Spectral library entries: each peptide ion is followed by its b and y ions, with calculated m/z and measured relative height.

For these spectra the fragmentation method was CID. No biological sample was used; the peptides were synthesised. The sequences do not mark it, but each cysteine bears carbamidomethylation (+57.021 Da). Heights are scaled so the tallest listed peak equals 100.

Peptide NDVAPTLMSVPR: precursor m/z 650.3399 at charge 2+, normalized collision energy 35
230.077 8 b2
272.172 12 y2
329.146 43 b3
371.240 7 y3
400.183 30 b4
450.752 7 y8^2+
458.272 8 y4
486.271 5 y9^2+
497.235 1 b5
535.805 3 y10^2+
589.313 12 y5
593.318 4 y11^2+
598.283 3 b6
702.397 2 y6
711.367 6 b7
803.444 2 y7
842.408 5 b8
900.497 100 y8
929.440 5 b9
971.534 52 y9
1028.508 8 b10
1070.603 9 y10

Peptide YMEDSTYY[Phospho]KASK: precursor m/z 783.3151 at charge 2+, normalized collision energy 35
234.145 6 y2
295.111 34 b2
305.182 10 y3
420.189 2 y6^2+
424.154 15 b3
433.277 12 y4
470.712 5 y7^2+
514.228 17 y8^2+
539.181 41 b4
571.742 17 y9^2+
626.213 7 b5
636.263 30 y10^2+
666.746 7 b10^2+
676.307 59 y5
701.783 61 y11^2+
710.262 4 b11^2+
727.260 4 b6
839.370 66 y6
890.324 4 b7
940.418 57 y7
1027.450 100 y8
1133.353 4 b8
1142.477 53 y9
1261.448 5 b9
1271.519 25 y10
1332.485 15 b10
1402.560 7 y11
1419.517 11 b11

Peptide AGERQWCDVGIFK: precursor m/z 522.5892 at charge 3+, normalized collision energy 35
258.108 5 b3
271.638 3 b5^2+
282.181 3 y5^2+
294.181 16 y2
339.695 2 y6^2+
364.677 39 b6^2+
407.265 3 y3
414.210 7 b4
419.710 18 y7^2+
444.693 46 b7^2+
464.287 52 y4
502.206 59 b8^2+
512.750 38 y8^2+
542.268 21 b5
551.740 25 b9^2+
563.355 30 y5
580.251 13 b10^2+
636.793 15 b11^2+
654.830 31 y10^2+
678.382 100 y6
710.327 18 b12^2+
719.351 69 y11^2+
728.347 18 b6
747.862 49 y12^2+
838.413 48 y7
1003.405 3 b8
1024.492 3 y8

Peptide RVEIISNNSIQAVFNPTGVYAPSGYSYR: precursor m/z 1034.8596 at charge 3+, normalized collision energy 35
294.642 2 y4^2+
323.153 1 y5^2+
338.182 3 y2
349.713 3 b6^2+
385.219 6 b3
425.214 6 y3
450.714 3 y8^2+
498.303 11 b4
507.272 3 b9^2+
532.246 2 y9^2+
581.780 3 y10^2+
588.278 6 y4
610.291 3 y11^2+
611.388 13 b5
627.844 12 b11^2+
645.299 5 y5
660.815 4 y12^2+
663.362 8 b12^2+
698.420 12 b6
709.341 36 y13^2+
712.896 15 b13^2+
732.331 13 y6
766.362 16 y14^2+
786.431 37 b14^2+
812.462 6 b7
829.384 100 y7
839.897 14 y15^2+
843.452 28 b15^2+
889.431 11 y16^2+
891.979 13 b16^2+
900.421 68 y8
924.949 9 y17^2+
926.505 13 b8
942.502 21 b17^2+
971.013 25 b18^2+
988.979 17 y18^2+
1013.537 68 b9
1020.547 54 b19^2+
1045.521 3 y19^2+
1063.484 68 y9
1102.079 21 b20^2+
1126.621 24 b10
1137.598 82 b21^2+
1146.058 6 y21^2+
1162.553 16 y10
1219.574 17 y11
1246.596 13 y23^2+
1254.680 20 b11
1258.151 11 b24^2+
1303.138 10 y24^2+
1320.622 13 y12
1325.717 3 b12
1339.682 8 b25^2+
1359.680 9 y25^2+
1383.198 14 b26^2+
1417.675 49 y13
1424.201 12 y26^2+
1424.786 9 b13
1464.730 8 b27^2+
1473.735 3 y27^2+
1531.718 5 y14
1571.854 7 b14
1678.786 7 y15
1685.897 10 b15
1976.950 1 y18

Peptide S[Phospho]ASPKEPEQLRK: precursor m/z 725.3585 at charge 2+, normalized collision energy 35
303.214 1 y2
340.636 2 b6^2+
416.298 3 y3
450.251 2 y7^2+
453.684 4 b8^2+
514.298 4 y8^2+
544.357 8 y4
551.223 2 b5
562.825 100 y9^2+
574.255 1 b10^2+
606.341 28 y10^2+
641.859 38 y11^2+
652.306 11 b11^2+
673.399 2 y5
680.265 12 b6
770.452 39 y6
899.495 16 y7
906.360 3 b8
1027.589 1 y8
1124.642 9 y9
1147.503 1 b10

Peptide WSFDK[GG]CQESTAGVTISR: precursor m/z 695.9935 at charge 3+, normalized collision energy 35
262.151 5 y2
274.119 4 b2
375.235 12 y3
402.732 5 y8^2+
446.248 2 y9^2+
469.695 1 b6^2+
476.283 39 y4
510.770 1 y10^2+
533.724 6 b7^2+
536.214 8 b4
574.799 3 y11^2+
575.351 20 y5
598.245 14 b8^2+
632.373 100 y6
641.761 9 b9^2+
654.814 7 y12^2+
703.410 36 y7
727.804 20 b11^2+
756.315 13 b12^2+
775.883 7 y13^2+
778.352 7 b5
804.457 18 y8
805.849 14 b13^2+
833.397 8 y14^2+
856.373 14 b14^2+
891.489 18 y9
906.931 23 y15^2+
912.915 3 b15^2+
938.383 14 b6
950.447 8 y16^2+
956.431 3 b16^2+
1020.532 5 y10
1066.441 3 b7
1148.591 1 y11
1195.484 3 b8
1282.516 1 b9

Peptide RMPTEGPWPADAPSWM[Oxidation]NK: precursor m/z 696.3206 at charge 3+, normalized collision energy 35
261.156 2 y2
288.149 3 b2
341.155 1 y5^2+
385.202 4 b3
389.681 16 y6^2+
408.191 4 y3
425.200 3 y7^2+
478.226 10 b8^2+
482.713 3 y8^2+
486.249 3 b4
518.232 1 y9^2+
526.753 14 b9^2+
562.271 21 b10^2+
566.758 90 y10^2+
594.270 3 y4
615.292 5 b5
619.785 12 b11^2+
655.303 100 b12^2+
659.798 4 y11^2+
672.313 10 b6
681.302 12 y5
708.324 2 y12^2+
736.835 4 y13^2+
747.346 3 b14^2+
769.366 2 b7
778.355 54 y6
801.356 4 y14^2+
840.385 13 b15^2+
849.392 11 y7
851.880 2 y15^2+
900.406 5 y16^2+
913.903 10 b16^2+
955.445 47 b8
964.419 12 y8
965.927 8 y17^2+
970.925 5 b17^2+
1035.456 7 y9
1123.535 2 b10
1132.509 14 y10
1238.562 1 b11
1309.599 8 b12

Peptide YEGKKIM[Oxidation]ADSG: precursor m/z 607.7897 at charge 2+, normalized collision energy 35
293.113 22 b2
350.135 3 b3
461.737 72 y9^2+
469.244 6 b8^2+
478.230 6 b4
496.171 9 y5
526.758 100 b9^2+
570.274 22 b10^2+
719.409 19 b6
737.350 16 y7
865.445 3 y8
866.444 12 b7
922.466 59 y9
937.481 3 b8
1052.508 3 b9

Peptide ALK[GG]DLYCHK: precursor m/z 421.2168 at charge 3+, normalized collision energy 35
147.113 2 y1
185.128 9 b2
222.605 1 y3^2+
284.172 2 y2
304.136 7 y4^2+
328.192 2 b5^2+
360.679 83 y5^2+
409.724 21 b6^2+
427.266 4 b3
444.202 15 y3
539.261 100 y7^2+
542.293 23 b4
558.269 4 b8^2+
595.803 16 y8^2+
607.266 19 y4
655.377 4 b5
720.350 3 y5
835.377 2 y6

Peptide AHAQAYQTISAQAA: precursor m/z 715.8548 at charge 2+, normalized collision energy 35
209.103 3 b2
280.140 3 b3
289.151 3 y3
408.199 12 b4
447.220 12 y5
479.236 21 b5
536.265 15 b10^2+
560.304 3 y6
571.783 6 b11^2+
635.812 26 b12^2+
642.299 100 b6
661.352 26 y7
671.331 74 b13^2+
680.336 9 y13^2+
770.358 59 b7
789.410 32 y8
871.406 6 b8
952.473 18 y9
984.490 53 b9
1023.511 18 y10
1071.522 9 b10
1142.559 9 b11